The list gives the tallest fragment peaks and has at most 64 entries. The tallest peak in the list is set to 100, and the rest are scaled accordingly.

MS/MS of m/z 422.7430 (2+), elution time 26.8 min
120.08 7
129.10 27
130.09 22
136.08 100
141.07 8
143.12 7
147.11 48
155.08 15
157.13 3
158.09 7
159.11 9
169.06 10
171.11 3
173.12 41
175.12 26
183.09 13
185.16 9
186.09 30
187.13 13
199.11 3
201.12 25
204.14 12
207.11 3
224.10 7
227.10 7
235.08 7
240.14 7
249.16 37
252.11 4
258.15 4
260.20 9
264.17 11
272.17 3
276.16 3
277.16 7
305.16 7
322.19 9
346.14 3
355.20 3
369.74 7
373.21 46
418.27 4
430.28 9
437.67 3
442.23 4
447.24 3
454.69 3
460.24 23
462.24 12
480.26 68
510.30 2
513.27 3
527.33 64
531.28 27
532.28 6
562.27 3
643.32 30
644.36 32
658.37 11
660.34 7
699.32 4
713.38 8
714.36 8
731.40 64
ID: ISIASPEK
Certainty: 0.99
Mods: none | Calculated mass: 843.4702 Da | Explained intensity: 34% | Cleavages seen: 7 of 7 | Protein match: DNA-directed RNA polymerase subunit beta' (rpoC, Q57CP9) | Species: Brucella abortus | Neutral mass: 843.471 Da | Order taken from the database: none
Annotation:
731.40: y7
147.11: y1
373.21: y3
644.36: y6
129.10: y1-H2O
531.28: y5
201.12: b2
460.24: y4
130.09: y1-NH3
713.38: y7-H2O
714.36: y7-NH3
258.15: y2-H2O
442.23: y4-H2O
355.20: y3-H2O
513.27: y5-H2O
276.16: y2

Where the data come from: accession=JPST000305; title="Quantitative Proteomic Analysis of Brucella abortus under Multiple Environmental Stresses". Taxonomy: Brucella abortus. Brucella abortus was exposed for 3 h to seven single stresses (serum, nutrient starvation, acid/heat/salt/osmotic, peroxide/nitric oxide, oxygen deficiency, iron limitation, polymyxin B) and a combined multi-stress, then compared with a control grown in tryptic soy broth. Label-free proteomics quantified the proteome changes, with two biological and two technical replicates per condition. Recorded for this sample: strain: 104-M; material: cells. The protease used was trypsin. Instrument used: Q Exactive.